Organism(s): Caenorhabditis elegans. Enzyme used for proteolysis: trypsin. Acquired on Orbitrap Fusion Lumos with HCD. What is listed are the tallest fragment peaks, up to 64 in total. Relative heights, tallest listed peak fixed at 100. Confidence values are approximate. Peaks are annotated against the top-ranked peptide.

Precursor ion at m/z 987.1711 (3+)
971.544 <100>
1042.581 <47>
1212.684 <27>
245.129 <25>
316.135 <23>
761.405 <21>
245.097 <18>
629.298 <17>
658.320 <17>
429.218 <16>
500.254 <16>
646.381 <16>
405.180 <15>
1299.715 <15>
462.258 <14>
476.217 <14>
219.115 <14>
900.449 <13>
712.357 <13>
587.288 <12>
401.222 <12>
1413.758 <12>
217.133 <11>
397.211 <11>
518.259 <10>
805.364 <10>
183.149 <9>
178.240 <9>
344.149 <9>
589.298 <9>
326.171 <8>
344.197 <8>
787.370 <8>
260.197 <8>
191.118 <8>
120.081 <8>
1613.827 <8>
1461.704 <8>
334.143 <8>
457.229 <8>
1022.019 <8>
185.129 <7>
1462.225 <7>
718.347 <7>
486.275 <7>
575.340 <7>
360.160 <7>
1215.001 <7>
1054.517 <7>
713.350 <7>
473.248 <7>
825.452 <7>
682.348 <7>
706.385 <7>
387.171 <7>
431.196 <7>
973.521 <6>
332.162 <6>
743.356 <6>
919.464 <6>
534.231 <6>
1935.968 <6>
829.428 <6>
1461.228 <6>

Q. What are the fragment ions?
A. immonium F = 120.081; int AL = 185.129; a2 = 191.118; b2 = 219.115; int PM[Oxidation] = 245.097; y2 = 260.197; int PM[Oxidation]A = 316.135; int PID = 326.171; int M[Oxidation]AL = 332.162; int FAD = 334.143; b4-H2O = 387.171; int APID = 397.211; b4 = 405.180; int IPM[Oxidation]A = 429.218; y4 = 462.258; b5 = 476.217; y9²⁺ = 486.275; int PM[Oxidation]ALA = 500.254; y5 = 575.340; b6 = 589.298; int PM[Oxidation]ALAE = 629.298; y6 = 646.381; b7 = 718.347; y7 = 761.405; b8-H2O = 787.370; b8 = 805.364; b9-H2O = 900.449; y9 = 971.544; y10 = 1042.581; y12 = 1212.684; y13 = 1299.715; y14 = 1413.758; y16 = 1613.827

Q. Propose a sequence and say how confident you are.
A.
#1 AFADALESIPM[Oxidation]ALAENSGLAPIDALSDLK | 99%